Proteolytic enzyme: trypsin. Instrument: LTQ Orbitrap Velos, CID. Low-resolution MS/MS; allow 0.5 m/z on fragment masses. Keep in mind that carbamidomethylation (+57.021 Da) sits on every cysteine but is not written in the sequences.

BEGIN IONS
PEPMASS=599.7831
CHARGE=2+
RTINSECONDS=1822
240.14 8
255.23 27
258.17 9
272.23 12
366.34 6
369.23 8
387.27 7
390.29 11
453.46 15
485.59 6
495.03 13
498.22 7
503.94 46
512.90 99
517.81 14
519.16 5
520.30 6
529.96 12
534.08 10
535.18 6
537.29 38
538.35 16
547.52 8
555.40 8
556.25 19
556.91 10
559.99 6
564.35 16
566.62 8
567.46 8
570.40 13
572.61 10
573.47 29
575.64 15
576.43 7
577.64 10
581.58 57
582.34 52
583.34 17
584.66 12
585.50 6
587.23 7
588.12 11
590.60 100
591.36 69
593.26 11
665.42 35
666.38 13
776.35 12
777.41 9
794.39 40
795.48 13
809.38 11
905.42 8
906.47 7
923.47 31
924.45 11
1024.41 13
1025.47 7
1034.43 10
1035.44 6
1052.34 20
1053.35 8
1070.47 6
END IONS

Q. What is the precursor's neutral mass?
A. 1197.552 Da, where the mass equals 2 times (m/z − 1.00728).

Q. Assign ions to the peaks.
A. 390.29 is y3+ | 537.29 is y4+ | 665.42 is y5+ | 794.39 is y6+ | 923.47 is y7+ | 512.90 is y8++ | 556.25 is y9++ | 534.08 is b5+ | 809.38 is b7+ | 1052.34 is b9+ | 520.30 is y4-NH3+ | 503.94 is y8-H2O++ | 387.27 is b4-H2O+ | 1034.43 is b9-H2O+ | 258.17 is b3-H2O+ or y2-H2O+ | 905.42 is b8-H2O+ or y7-H2O+ | 1024.41 is y8+ or a9+ | 590.60 is precursor-H2O++ | 538.35 is y4+ 13C | 666.38 is y5+ 13C | 795.48 is y6+ 13C | 924.45 is y7+ 13C | 1053.35 is b9+ 13C

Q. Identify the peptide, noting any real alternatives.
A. SSTEEKFNEK
Est. probability: 0.99
Other candidates: n/a

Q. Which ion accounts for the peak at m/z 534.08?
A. Peak m/z 534.08 -> b5+: the first 5 residues (SSTEE), charge 1+.

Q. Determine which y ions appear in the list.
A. y3, y4, y5, y6, y7, y8 and y9.

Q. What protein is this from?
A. Outer surface protein A (ospA, Q09086), residues 120 to 129; number of other genes with the same peptide: 19.

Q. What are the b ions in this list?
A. b5, b7 and b9.